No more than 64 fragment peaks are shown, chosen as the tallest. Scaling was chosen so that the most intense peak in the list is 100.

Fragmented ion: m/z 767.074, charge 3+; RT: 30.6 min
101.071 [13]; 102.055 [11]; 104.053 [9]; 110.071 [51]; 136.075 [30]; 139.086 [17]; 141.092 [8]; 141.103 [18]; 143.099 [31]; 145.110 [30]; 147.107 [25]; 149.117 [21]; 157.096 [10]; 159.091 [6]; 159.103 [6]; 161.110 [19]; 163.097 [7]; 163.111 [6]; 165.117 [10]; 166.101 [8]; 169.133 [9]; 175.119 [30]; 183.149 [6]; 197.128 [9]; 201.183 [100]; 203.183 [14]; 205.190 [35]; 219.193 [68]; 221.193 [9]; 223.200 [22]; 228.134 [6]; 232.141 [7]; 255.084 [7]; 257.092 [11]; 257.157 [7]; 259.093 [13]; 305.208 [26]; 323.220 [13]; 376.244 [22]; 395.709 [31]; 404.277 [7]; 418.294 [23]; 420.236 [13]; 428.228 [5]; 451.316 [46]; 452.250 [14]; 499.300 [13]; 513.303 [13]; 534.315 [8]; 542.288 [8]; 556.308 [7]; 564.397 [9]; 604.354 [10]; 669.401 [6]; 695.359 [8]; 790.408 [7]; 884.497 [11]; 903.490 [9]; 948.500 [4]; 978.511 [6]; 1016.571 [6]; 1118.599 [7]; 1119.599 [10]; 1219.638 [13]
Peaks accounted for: imm(H) at 110.071, b4++ at 395.709, y1+ at 175.119, imm(Y) at 136.075, intact tag at 305.208, b1+ at 376.244, b5++ at 452.250, b2+ at 513.303, imm(Q) at 101.071, y11-CH4SO+ at 1219.638, imm(M) at 104.053, b5+ at 903.490, b2++ at 257.157, b4+ at 790.408, y2+ at 232.141, b6+ at 1016.571, y6-CH4SO+ at 669.401, y8+ at 948.500
Match: [+304.2054]-AHYNLITSFSQLQLM[+15.9949]GR 99%
Modified residues: an iTRAQ 8-plex tag on the N-terminus and oxidation on M15; Explained intensity: 29%; Cleavages seen: 8 of 16; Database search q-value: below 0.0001; From protein: Enolase-phosphatase E1 (ENOPH1, A0A3Q1EL53); Location: 244-260; Measured neutral mass: 2298.200 Da

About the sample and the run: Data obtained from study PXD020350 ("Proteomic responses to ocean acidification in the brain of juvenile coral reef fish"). Source organism: Acanthochromis polyacanthus. Experimental condition: material: whole brain; time: juvenile, 5 weeks old; extract: protein, tryptic peptides, SCX fractionated; mixed channels: control and elevated CO2 (short-term, long-term, inter-generational) for sensitive and tolerant parental phenotypes. Proteins were digested with trypsin. Analysis was carried out on Q Exactive HF.